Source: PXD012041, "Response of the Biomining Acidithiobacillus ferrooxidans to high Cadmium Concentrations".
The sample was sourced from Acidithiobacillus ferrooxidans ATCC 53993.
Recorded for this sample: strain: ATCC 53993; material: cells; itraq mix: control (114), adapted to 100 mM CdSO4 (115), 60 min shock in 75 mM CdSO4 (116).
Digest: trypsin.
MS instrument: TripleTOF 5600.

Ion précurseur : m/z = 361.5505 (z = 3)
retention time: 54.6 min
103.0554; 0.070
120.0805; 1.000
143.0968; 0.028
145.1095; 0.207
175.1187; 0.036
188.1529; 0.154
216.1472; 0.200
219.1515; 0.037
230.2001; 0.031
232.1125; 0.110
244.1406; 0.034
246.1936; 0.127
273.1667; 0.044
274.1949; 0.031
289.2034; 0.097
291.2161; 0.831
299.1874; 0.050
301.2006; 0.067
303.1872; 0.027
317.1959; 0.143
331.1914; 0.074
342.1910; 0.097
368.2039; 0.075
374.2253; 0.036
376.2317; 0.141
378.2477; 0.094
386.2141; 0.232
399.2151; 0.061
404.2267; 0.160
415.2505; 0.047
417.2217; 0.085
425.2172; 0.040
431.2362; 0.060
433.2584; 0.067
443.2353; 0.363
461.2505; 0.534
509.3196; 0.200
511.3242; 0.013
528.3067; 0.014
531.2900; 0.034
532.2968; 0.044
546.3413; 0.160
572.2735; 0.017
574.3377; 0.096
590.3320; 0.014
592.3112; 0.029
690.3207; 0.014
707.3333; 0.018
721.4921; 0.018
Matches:
* [iTRAQ4plex]-ATSGLFAK[iTRAQ4plex]	99%
Precursor error: -7.2 ppm
Explained intensity: 74%
Bonds covered: 6 of 7
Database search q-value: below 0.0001
Residues whose order the peaks leave open: F6-A7
Peaks accounted for:
immonium F	120.0805
y(1)	291.2161
b(4)	461.2505
b(4)-H2O	443.2353
b(3)-H2O	386.2141
cleaved tag	145.1095
b(1)	216.1472
y(3)	509.3196
b(3)	404.2267
a(5)	546.3413
a(1)	188.1529
b(2)	317.1959
a(3)	376.2317
a(2)	289.2034
b(5)	574.3377
b(2)-H2O	299.1874